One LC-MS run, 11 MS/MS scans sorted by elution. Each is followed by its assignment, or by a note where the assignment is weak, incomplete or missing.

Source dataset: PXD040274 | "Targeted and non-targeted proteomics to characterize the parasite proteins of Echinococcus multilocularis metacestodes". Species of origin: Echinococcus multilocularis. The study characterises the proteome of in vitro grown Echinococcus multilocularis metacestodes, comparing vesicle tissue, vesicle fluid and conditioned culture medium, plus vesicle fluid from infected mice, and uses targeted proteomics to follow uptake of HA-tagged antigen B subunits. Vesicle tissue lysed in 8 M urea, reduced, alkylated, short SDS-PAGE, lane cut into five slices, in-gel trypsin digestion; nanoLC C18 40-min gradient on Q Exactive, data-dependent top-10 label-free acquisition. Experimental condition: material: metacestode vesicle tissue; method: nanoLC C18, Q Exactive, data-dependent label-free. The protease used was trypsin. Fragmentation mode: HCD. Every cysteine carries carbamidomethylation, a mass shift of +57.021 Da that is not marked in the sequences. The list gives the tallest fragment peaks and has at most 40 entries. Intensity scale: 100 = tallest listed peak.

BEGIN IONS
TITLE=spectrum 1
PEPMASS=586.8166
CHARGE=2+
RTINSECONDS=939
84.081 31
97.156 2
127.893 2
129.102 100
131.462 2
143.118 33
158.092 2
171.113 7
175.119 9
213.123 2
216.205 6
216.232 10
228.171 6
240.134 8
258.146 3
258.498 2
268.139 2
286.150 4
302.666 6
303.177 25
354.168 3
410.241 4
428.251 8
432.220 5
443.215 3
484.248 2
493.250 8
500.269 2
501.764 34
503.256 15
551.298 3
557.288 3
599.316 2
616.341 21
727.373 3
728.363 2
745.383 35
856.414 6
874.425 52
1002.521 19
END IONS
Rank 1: AVKEELAEQR (firm)
Marked peaks: y1+ at 175.12 | y2+ at 303.18 | y3+ at 432.22 | y4+ at 503.26 | y5+ at 616.34 | y6+ at 745.38 | y7+ at 874.43 | y8+ at 1002.52 | y8++ at 501.76 | y9++ at 551.30 | b2+ at 171.11 | b4+ at 428.25 | b5+ at 557.29 | y1-NH3+ at 158.09 | y2-NH3+ at 286.15 | y5-NH3+ at 599.32 | y6-H2O+ at 727.37 | y6-NH3+ at 728.36 | y7-H2O+ at 856.41 | y8-NH3++ at 493.25 | b4-H2O+ at 410.24 | a2+ at 143.12 | int. VK at 228.17 | int. KE-H2O at 240.13 | int. KE at 258.15 | int. EELA at 443.22 | int. KEEL at 500.27 | immonium K-NH3 at 84.08

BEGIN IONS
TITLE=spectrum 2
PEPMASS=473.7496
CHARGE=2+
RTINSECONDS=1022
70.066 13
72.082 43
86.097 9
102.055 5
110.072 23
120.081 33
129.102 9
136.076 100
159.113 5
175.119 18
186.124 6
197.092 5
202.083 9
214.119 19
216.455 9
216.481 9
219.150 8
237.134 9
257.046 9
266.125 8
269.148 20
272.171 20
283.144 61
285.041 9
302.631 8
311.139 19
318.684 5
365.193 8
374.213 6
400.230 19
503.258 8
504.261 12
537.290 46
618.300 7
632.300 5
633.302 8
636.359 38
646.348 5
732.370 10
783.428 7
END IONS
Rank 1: YFVHQPR (firm)
Marked peaks: y1+ at 175.12 | y2+ at 272.17 | y3+ at 400.23 | y4+ at 537.29 | y4++ at 269.15 | y5+ at 636.36 | y5++ at 318.68 | y6+ at 783.43 | b2+ at 311.14 | a2+ at 283.14 | int. VH at 237.13 | int. HQ at 266.13 | int. VHQ at 365.19 | immonium P at 70.07 | immonium V at 72.08 | immonium H at 110.07 | immonium F at 120.08 | immonium Y at 136.08

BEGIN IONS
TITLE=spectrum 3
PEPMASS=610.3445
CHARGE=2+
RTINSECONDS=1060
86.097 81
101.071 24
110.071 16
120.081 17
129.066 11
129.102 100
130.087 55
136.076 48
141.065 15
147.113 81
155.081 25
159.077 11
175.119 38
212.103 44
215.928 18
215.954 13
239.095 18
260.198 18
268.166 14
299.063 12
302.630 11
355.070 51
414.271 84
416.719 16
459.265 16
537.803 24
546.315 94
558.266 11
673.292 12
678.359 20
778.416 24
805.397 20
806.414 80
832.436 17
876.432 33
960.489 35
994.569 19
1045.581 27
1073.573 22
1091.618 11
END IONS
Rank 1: GAPPRPTEPGLK (good)
Marked peaks: y1+ at 147.11 | y2+ at 260.20 | y4+ at 414.27 | y9+ at 994.57 | y10+ at 1091.62 | y10++ at 546.32 | b2+ at 129.07 | b8+ at 806.41 | b10+ at 960.49 | b11+ at 1073.57 | y1-H2O+ at 129.10 | y1-NH3+ at 130.09 | y10-NH3++ at 537.80 | a2+ at 101.07 | a8+ at 778.42 | a11+ at 1045.58 | int. PG at 155.08 | int. PGL at 268.17 | int. PPRPTE at 678.36 | immonium L/I at 86.10

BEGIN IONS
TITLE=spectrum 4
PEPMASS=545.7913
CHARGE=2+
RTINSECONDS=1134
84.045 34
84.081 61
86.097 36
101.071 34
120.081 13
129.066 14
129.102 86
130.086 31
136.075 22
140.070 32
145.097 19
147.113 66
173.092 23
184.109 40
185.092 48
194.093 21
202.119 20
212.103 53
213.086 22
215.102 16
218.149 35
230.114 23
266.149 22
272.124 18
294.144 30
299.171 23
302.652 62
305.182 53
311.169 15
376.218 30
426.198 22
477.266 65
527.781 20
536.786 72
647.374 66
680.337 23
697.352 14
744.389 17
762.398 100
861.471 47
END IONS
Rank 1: QTVDGLTASAK (firm)
Marked peaks: y1+ at 147.11 | y2+ at 218.15 | y3+ at 305.18 | y4+ at 376.22 | y5+ at 477.27 | y7+ at 647.37 | y8+ at 762.40 | y9+ at 861.47 | b2+ at 230.11 | y1-H2O+ at 129.10 | y1-NH3+ at 130.09 | y8-H2O+ at 744.39 | b2-H2O+ at 212.10 | b2-NH3+ at 213.09 | b3-H2O+ at 311.17 | b4-H2O+ at 426.20 | b7-H2O+ at 697.35 | a1+ at 101.07 | a2+ at 202.12 | prec-H2O++ at 536.79 | int. TA-CO at 145.10 | int. TA at 173.09 | int. VD at 215.10 | int. VDG at 272.12 | immonium Q-NH3 at 84.05 | immonium K-NH3 at 84.08 | immonium L/I at 86.10

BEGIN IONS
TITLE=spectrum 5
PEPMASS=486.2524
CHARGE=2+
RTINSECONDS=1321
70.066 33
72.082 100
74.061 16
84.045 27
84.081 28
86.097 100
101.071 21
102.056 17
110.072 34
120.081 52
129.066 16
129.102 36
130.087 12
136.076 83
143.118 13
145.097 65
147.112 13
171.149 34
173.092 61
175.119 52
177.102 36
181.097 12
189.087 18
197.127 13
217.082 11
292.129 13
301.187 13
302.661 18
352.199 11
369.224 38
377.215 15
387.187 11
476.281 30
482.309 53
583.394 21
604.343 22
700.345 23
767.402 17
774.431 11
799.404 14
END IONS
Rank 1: GFYQVTTR (firm)
Marked peaks: y1+ at 175.12 | y3+ at 377.22 | y4+ at 476.28 | y5+ at 604.34 | y6+ at 767.40 | a2+ at 177.10 | immonium V at 72.08 | immonium T at 74.06 | immonium Q-NH3 at 84.05 | immonium Q at 101.07 | immonium F at 120.08 | immonium Y at 136.08

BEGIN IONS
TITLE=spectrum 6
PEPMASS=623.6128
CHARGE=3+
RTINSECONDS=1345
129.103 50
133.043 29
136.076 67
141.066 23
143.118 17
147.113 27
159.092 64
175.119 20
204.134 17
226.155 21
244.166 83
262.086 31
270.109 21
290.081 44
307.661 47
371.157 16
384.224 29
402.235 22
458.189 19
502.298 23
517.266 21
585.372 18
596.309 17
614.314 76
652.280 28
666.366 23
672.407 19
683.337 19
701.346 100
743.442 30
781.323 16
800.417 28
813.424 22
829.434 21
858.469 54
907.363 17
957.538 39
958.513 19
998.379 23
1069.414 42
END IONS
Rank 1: WDNHVEGCAVSPDGTPK (firm)
Marked peaks: y1+ at 147.11 | y2+ at 244.17 | y4+ at 402.24 | y5+ at 517.27 | y6+ at 614.31 | y6++ at 307.66 | y7+ at 701.35 | y8+ at 800.42 | b5+ at 652.28 | b6+ at 781.32 | b8+ at 998.38 | b9+ at 1069.41 | y1-H2O+ at 129.10 | y2-H2O+ at 226.16 | y4-H2O+ at 384.22 | y6-H2O+ at 596.31 | y7-H2O+ at 683.34 | int. PDG at 270.11 | int. PDGT at 371.16 | immonium C(cam) at 133.04 | immonium W at 159.09

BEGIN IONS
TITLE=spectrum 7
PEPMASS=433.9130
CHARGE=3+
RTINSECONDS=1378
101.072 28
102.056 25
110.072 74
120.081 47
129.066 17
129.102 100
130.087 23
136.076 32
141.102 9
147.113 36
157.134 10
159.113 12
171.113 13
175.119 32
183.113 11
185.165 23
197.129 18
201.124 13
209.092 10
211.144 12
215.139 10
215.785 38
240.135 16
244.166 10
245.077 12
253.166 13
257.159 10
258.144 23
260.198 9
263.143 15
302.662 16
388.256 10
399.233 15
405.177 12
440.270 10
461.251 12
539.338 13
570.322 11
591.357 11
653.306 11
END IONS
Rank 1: LNKDLEQALQK (tentative)
Marked peaks: y1+ at 147.11 | y3+ at 388.26 | y1-H2O+ at 129.10 | y1-NH3+ at 130.09 | y2-H2O+ at 257.16 | y2-NH3+ at 258.14 | y5-NH3+ at 570.32 | immonium Q at 101.07 | immonium E at 102.06

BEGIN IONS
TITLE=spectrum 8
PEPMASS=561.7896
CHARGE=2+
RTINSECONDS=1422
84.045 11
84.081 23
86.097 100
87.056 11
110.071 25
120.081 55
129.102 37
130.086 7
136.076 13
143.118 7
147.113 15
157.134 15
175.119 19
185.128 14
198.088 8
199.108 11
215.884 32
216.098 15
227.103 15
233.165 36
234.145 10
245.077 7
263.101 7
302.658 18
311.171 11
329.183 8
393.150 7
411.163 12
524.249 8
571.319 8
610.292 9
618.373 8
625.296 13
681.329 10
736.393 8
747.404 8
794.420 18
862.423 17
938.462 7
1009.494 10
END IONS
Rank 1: LAEALYTADR (good)
Marked peaks: y1+ at 175.12 | y5+ at 625.30 | y8+ at 938.46 | y9+ at 1009.49 | b2+ at 185.13 | a2+ at 157.13 | immonium E-H2O at 84.05 | immonium L/I at 86.10 | immonium Y at 136.08
Probably mixed in: NTILATGGYGR (2+), giving b2+ at 216.10 | b3+ at 329.18 | y6+ at 610.29 | y7+ at 681.33 | y8+ at 794.42

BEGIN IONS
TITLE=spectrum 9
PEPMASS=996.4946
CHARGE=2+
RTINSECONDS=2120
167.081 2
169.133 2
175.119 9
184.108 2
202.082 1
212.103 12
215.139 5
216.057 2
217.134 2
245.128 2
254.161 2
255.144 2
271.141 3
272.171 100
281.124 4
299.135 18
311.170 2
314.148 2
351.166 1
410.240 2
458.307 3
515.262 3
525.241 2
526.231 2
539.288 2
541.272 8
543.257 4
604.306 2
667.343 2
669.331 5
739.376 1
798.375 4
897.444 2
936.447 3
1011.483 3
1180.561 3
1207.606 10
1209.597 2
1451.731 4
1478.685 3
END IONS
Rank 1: EIPNSPFPVNVEGAPGDPR (firm)
Marked peaks: y1+ at 175.12 | y2+ at 272.17 | y7+ at 669.33 | y8+ at 798.38 | y9+ at 897.44 | y10+ at 1011.48 | y12+ at 1207.61 | y12++ at 604.31 | y2-H2O+ at 254.16 | y2-NH3+ at 255.14 | a2+ at 215.14 | int. PN-CO at 184.11 | int. NS at 202.08 | int. PN at 212.10 | int. PF-CO at 217.13 | int. PF at 245.13 | int. PNS-H2O at 281.12 | int. PNS at 299.14 | int. PVN at 311.17 | int. PVNV at 410.24 | int. PNSPF at 543.26

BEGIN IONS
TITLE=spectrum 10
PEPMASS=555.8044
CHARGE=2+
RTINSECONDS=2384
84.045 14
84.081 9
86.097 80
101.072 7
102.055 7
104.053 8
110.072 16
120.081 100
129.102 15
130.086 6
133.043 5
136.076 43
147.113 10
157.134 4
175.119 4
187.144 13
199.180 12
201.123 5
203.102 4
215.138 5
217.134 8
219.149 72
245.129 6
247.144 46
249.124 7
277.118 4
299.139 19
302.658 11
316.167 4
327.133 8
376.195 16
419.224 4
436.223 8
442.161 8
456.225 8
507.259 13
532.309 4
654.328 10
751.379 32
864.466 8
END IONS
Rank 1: FVLPFAGTMK (firm)
Marked peaks: y1+ at 147.11 | y4+ at 436.22 | y5+ at 507.26 | y6+ at 654.33 | y7+ at 751.38 | y7++ at 376.20 | y8+ at 864.47 | b2+ at 247.14 | y1-H2O+ at 129.10 | y1-NH3+ at 130.09 | y5-H2O++ at 245.13 | a2+ at 219.15 | int. PFA at 316.17 | immonium K-NH3 at 84.08 | immonium L/I at 86.10 | immonium M at 104.05 | immonium F at 120.08

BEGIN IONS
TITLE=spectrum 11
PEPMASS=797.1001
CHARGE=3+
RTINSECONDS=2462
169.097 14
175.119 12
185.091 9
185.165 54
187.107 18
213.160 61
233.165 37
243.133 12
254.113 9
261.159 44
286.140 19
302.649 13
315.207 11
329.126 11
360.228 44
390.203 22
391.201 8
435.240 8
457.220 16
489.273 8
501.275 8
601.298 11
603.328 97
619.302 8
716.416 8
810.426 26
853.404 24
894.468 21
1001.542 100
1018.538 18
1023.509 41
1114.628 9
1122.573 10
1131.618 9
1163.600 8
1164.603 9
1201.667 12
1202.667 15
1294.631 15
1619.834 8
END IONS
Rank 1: VIFLEPAPSSFSLPSTIPACKK (good)
Marked peaks: y3+ at 435.24 | y5+ at 603.33 | y6+ at 716.42 | y9+ at 1001.54 | y9++ at 501.28 | y10+ at 1114.63 | y11+ at 1201.67 | y15+ at 1619.83 | y15++ at 810.43 | y17++ at 894.47 | b2+ at 213.16 | b3+ at 360.23 | a2+ at 185.17 | int. PA at 169.10 | int. PS at 185.09 | int. IF-CO at 233.17 | int. LE at 243.13 | int. IF at 261.16 | int. PST at 286.14 | int. PAC at 329.13 | int. FLE at 390.20 | int. PACK at 457.22 | y11+ M+1 at 1202.67